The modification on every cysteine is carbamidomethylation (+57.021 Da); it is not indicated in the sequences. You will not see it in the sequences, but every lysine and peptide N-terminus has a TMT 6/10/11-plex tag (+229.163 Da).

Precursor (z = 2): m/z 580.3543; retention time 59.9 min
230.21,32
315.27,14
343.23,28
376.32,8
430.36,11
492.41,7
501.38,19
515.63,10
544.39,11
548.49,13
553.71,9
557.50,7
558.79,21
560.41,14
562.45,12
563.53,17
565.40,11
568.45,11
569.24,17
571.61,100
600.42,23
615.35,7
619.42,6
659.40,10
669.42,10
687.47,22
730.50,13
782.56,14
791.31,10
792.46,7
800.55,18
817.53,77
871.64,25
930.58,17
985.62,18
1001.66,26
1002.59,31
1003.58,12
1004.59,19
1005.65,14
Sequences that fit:
1. ISAVSLANR 98%
Modifications: only the fixed ones; Elemental formula: C47[13C]4H91N14[15N]O15; Calculated monoisotopic mass: 1158.6924 Da; Precursor error: +1.5 ppm; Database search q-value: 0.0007; Taxon: Homo sapiens; Observed mass: 1158.694 Da
Peak labels: [(315.27, "a1"), (343.23, "b1 or y3-NH3"), (430.36, "b2"), (501.38, "b3"), (560.41, "y5"), (571.61, "parent-H2O++"), (600.42, "b4"), (659.40, "y6"), (669.42, "b5-H2O"), (687.47, "b5"), (730.50, "y7"), (782.56, "b6-H2O"), (800.55, "b6"), (817.53, "y8"), (871.64, "b7"), (985.62, "b8")]

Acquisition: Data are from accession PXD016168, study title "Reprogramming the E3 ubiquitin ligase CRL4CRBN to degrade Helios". The biological material was derived from Homo sapiens. Sample details: run type: fraction series; strain: Jurkat; material: cells; health: T-cell acute lymphoblastic leukemia cell line; time: 4 hours; tmt channels: vehicle (DMSO) x3, ALV1 1 µM, ALV2 1 µM; fraction: 24. Proteolysis: trypsin. Instrument: Orbitrap Fusion Lumos; fragmentation: CID. MS2 resolution: low (0.5 m/z tolerance).